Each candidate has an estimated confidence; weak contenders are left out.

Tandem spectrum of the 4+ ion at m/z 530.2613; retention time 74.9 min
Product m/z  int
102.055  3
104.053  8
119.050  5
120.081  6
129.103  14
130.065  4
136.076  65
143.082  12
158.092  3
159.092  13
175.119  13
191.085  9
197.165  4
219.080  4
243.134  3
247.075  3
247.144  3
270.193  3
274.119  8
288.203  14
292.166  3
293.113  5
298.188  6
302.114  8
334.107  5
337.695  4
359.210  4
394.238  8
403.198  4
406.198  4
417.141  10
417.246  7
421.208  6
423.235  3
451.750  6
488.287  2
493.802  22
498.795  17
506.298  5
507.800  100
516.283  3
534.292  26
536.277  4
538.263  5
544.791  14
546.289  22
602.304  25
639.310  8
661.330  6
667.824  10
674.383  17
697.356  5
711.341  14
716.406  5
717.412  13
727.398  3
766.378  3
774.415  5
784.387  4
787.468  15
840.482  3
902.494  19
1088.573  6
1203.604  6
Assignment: KYELYSMDWDLKEELR
Match probability: 99%
PTMs: none
Calculated monoisotopic mass: 2117.0139 Da
Mass error: +1.0 ppm
Matched intensity: 62%
Bonds covered: 14 of 15
From protein: Vacuolar protein sorting-associated protein 16 homolog (VPS16, Q9H269)
Protein's organism: Homo sapiens
Precursor neutral mass: 2117.016 Da
Explained peaks: 175.119 is y1; 288.203 is y2; 417.246 is y3; 546.289 is y4; 674.383 is y5; 337.695 is y5^2; 787.468 is y6; 394.238 is y6^2; 902.494 is y7; 451.750 is y7^2; 1088.573 is y8; 544.791 is y8^2; 1203.604 is y9; 602.304 is y9^2; 667.824 is y10^2; 711.341 is y11^2; 292.166 is b2; 421.208 is b3; 534.292 is b4; 697.356 is b5; 784.387 is b6; 158.092 is y1-NH3; 270.193 is y2-H2O; 536.277 is y8-NH3^2; 403.198 is b3-H2O; 516.283 is b4-H2O; 766.378 is b6-H2O; 506.298 is a4; 191.085 is int. SM-CO; 219.080 is int. SM; 243.134 is int. EL; 247.075 is int. MD; 274.119 is int. DW-CO; 293.113 is int. YE; 302.114 is int. DW; 334.107 is int. SMD; 406.198 is int. YEL; 417.141 is int. DWD; 102.055 is immonium E; 104.053 is immonium M; 136.076 is immonium Y; 159.092 is immonium W

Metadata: The analysed material came from Homo sapiens. The sample: material: kidney tissue; method: LC-MS/MS, Q Exactive HF. The sample was digested using trypsin. For these spectra the fragmentation method was HCD.